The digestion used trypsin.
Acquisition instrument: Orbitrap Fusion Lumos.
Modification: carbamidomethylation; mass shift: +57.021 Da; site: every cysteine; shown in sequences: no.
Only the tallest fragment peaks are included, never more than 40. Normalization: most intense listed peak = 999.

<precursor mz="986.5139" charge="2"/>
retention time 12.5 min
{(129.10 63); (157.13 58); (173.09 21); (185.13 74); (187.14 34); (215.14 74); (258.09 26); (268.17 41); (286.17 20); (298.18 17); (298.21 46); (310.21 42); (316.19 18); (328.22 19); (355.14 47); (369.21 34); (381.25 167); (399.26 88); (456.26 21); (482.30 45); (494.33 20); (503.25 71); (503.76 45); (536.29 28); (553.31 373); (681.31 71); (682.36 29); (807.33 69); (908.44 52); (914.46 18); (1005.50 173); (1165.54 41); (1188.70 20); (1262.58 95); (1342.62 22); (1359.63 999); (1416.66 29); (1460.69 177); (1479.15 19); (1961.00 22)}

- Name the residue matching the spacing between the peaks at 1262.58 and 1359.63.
  The separation is 97.05, consistent with proline (P) at residue mass 97.05.

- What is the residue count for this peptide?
  It has 18 residues.

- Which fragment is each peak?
  y4 (456.26); y5 (553.31); y6 (682.36); y8 (908.44); y9 (1005.50); y9(2+) (503.25); y10 (1165.54); y11 (1262.58); y12 (1359.63); y13 (1460.69); b2 (185.13); b3 (298.21); b4 (399.26); y5-NH3 (536.29); y12-NH3 (1342.62); b4-H2O (381.25); b5-H2O (494.33); a2 (157.13); internal LT-CO (187.14); internal LT (215.14); internal PC (258.09); internal TIT-H2O (298.18); internal LLT-H2O (310.21); internal TIT (316.19); internal LLT (328.22); internal PPC (355.14)

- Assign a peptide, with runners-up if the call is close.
  ALLTITPPCPPEEPPPSR - high

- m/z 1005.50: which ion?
  m/z 1005.50 is labelled y9, which refers to the last 9 residues (PPEEPPPSR), charge 1+.

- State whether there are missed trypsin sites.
  The peptide contains none.

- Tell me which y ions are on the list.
  y4, y5, y6, y8, y9, y10, y11, y12 and y13.

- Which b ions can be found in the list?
  b2, b3 and b4.